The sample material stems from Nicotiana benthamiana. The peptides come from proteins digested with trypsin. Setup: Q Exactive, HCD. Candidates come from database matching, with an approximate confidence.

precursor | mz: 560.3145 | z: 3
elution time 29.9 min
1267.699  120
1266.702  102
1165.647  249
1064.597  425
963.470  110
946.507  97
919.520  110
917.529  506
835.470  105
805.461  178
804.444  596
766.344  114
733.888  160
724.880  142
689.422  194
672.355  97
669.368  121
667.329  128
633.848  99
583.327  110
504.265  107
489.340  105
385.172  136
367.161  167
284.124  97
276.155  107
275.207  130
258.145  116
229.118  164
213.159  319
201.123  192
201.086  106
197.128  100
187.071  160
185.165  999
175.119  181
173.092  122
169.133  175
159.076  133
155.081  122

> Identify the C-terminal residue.
Lysine, i.e. K.

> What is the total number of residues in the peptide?
It has 15 residues.

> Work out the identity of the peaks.
y2 at 275.207 | y4 at 489.340 | y6 at 689.422 | y7 at 804.444 | y8 at 917.529 | y9 at 1064.597 | y10 at 1165.647 | y10^2 at 583.327 | y11 at 1266.702 | y11^2 at 633.848 | y12^2 at 669.368 | y13^2 at 733.888 | b2 at 213.159 | y13-H2O^2 at 724.880 | a2 at 185.165 | int(AT-H2O) at 155.081 | int(AT) at 173.092 | int(EA) at 201.086 | int(VE-CO) at 201.123 | int(VE) at 229.118 | y11 iso1 at 1267.699

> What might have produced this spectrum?
1) LVEATTFLDEATIKK - high, 99%

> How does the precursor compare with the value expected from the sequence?
Theoretical m/z 560.3136; mass error +1.6 ppm.

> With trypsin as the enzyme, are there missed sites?
After K14; 1 in total.